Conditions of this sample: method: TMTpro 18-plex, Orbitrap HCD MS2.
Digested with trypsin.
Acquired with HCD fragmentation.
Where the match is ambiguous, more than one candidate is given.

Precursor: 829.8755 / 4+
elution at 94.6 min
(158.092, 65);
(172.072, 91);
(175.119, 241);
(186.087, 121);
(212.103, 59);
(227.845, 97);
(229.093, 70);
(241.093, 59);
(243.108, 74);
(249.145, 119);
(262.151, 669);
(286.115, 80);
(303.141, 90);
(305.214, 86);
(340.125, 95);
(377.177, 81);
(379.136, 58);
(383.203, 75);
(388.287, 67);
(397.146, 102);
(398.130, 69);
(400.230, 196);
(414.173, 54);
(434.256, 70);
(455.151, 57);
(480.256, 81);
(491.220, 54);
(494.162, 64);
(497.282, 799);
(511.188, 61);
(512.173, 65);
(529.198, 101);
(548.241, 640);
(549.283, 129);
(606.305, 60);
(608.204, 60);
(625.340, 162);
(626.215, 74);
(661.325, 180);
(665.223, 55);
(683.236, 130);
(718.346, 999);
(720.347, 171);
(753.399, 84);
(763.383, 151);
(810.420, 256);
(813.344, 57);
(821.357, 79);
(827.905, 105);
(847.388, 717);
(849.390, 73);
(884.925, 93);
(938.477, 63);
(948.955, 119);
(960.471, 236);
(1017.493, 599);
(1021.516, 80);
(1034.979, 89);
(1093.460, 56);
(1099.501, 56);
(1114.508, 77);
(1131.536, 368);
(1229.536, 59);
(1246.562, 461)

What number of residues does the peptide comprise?
23 residues in total.

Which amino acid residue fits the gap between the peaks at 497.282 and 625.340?
Spacing 128.058 -> glutamine (Q), residue mass 128.059.

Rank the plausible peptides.
[TMTpro]-EDGNEEDK[TMTpro]ENQGDET[Phospho]QGQQPPQR
Confidence in the match: confident

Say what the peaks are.
y_1-NH3	158.092
y_1	175.119
y_4(2+)	249.145
cleaved tag	305.214
y_3-NH3	383.203
y_3	400.230
b_1	434.256
y_4-NH3	480.256
y_4	497.282
b_2	549.283
b_3	606.305
y_5	625.340
b_4	720.347
y_6	753.399
b_8(2+)	763.383
y_7	810.420
b_9(2+)	827.905
b_5	849.390
b_10(2+)	884.925
y_8	938.477
b_11(2+)	948.955
y_9-H3PO4	1021.516
b_13(2+)	1034.979
b_7	1093.460
b_14(2+)	1099.501